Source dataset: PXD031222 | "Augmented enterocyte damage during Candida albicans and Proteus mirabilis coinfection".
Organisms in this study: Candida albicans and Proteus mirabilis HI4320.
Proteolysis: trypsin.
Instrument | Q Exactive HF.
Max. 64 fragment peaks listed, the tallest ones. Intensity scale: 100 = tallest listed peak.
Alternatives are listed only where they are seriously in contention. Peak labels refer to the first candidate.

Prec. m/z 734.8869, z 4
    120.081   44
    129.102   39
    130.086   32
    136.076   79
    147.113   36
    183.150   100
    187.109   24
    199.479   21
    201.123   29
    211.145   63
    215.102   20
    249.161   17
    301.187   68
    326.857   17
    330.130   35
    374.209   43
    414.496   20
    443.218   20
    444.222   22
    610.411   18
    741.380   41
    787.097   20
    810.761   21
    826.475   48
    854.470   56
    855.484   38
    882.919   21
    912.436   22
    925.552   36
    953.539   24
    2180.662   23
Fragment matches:
147.11 y1+ +K
912.44 y8+
444.22 b4+
741.38 b7+ +PIS
854.47 b8+ +I
953.54 b9+ +V
129.10 y1-H2O+
130.09 y1-NH3+
201.12 y2-NH3+
826.48 a8+
374.21 int PIY
136.08 imm Y
Candidates:
  GETRPISIVPIYIGYEHVMEVATYAK 60%